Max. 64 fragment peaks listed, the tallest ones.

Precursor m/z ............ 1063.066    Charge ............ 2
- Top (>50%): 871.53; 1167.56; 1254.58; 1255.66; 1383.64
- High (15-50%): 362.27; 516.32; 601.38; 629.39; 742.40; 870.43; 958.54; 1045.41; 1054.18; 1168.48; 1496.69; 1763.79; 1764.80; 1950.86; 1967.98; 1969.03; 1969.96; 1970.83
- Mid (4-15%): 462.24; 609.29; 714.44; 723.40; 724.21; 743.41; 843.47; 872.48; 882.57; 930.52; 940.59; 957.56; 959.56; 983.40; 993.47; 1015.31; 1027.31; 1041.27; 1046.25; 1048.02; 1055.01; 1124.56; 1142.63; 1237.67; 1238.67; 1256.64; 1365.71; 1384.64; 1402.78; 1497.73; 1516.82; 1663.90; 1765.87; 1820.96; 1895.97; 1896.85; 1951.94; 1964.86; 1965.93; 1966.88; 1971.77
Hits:
1. (+304.21)-GPGLLESPSIFNFTADR [firm]
Modifications: a TMTpro tag on the N-terminus
Molecular formula: C90[13C]7H150N22[15N]2O29
Monoisotopic mass: 2124.1176 Da
Backbone bonds with an ion: 12 of 16
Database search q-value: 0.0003
Protein match: La-related protein 4B (LARP4B, Q92615)
Organism: Homo sapiens
Stretches of unproven order: P2-G3, P8-S9, T14-D16
Peak labels: y11 (1254.58) | b6 (871.53) | y10 (1167.56) | y12 (1383.64) | b5 (742.40) | b4 (629.39) | y13 (1496.69) | b7 (958.54) | y7 (870.43) | y16 (1763.79) | a4 (601.38) | p-H2O^2+ (1054.18) | y10 isotope (1168.48) | b16 (1950.86) | b1 (362.27) | y16 isotope (1764.80) | b3 (516.32) | b6 isotope (872.48) | y12 isotope (1384.64) | y13 isotope (1497.73) | b7 isotope (959.56) | b7-H2O (940.59) | b10-H2O (1237.67) | a5 (714.44) | b5 isotope (743.41) | y4 (462.24) | b11 (1402.78) | y6 (723.40) | y8 (983.40) | b13 (1663.90) | b16 isotope (1951.94) | b9 (1142.63) | y5 (609.29) | y6 isotope (724.21) | b12 (1516.82) | y12-H2O (1365.71) | a7 (930.52) | a6 (843.47) | y16^2+ (882.57) | b10-H2O isotope (1238.67) | b9-H2O (1124.56)

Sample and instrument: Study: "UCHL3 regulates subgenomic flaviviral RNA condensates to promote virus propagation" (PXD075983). Derived from Homo sapiens. Experimental condition: strain: HEK293; material: streptavidin pulldown of cell lysate; extract: biotinylated proteins (BASU proximity labelling, streptavidin enrichment); mixed conditions: ZIKV sfRNA-BoxB or control RNA motif, Zika virus or mock infection. Peptides were generated by digestion with trypsin. Mass spectrometer: Q Exactive HF. Fragmentation method: CID. Low-resolution MS/MS; allow 0.5 m/z on fragment masses.